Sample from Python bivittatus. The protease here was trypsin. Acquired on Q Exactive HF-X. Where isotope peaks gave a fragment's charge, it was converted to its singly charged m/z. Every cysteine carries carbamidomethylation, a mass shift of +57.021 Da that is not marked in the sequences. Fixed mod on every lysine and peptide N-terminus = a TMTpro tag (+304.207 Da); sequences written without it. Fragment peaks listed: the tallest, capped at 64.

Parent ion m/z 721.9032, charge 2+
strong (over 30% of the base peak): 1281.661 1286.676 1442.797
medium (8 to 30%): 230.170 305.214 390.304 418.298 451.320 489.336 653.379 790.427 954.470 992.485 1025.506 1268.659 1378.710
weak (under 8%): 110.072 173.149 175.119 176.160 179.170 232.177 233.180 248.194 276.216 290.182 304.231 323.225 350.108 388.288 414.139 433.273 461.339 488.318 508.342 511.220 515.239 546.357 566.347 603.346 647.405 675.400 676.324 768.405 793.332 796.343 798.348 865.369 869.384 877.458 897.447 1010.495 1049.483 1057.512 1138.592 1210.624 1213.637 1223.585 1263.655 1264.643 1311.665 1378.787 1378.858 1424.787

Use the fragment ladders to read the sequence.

A neutral mass of 1441.792 Da follows from the precursor at m/z 721.9032 with charge 2+.

Series: y; read from: C-terminus; start: water plus a proton (19.018):
y1 451.320: +432.302 = K(+304.21)
y2 566.347: +115.027 = D
y3 653.379: +87.032 = S
y4 768.405: +115.026 = D
y5 897.447: +129.042 = E
y6 954.470: +57.023 = G
y7 1025.506: +71.036 = A
MH+ - last y ion: 417.29 = L/I with the terminal +304.21

In the b series, reading runs from the N-terminus and begins at a proton (1.007):
b1 418.298: +417.291 = L/I with the terminal +304.21
b2 489.336: +71.038 = A
b3 546.357: +57.021 = G
b4 675.400: +129.043 = E
b5 790.427: +115.027 = D
b6 877.458: +87.031 = S
b7 992.485: +115.027 = D
Gap between the last b ion and the whole peptide (MH+, less water): 432.30 = K(+304.21)

The matching peptide is LAGEDSDK; 1441.791 Da is its calculated mass. Note that the steps do not separate L from I.

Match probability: 99%
Peak assignments:
  451.320 y1
  566.347 y2
  653.379 y3
  768.405 y4
  897.447 y5
  954.470 y6
  1025.506 y7
  418.298 b1
  489.336 b2
  546.357 b3
  675.400 b4
  790.427 b5
  877.458 b6
  992.485 b7
  390.304 a1
  461.339 a2
  647.405 a4
  1442.797 p
  305.214 tag ion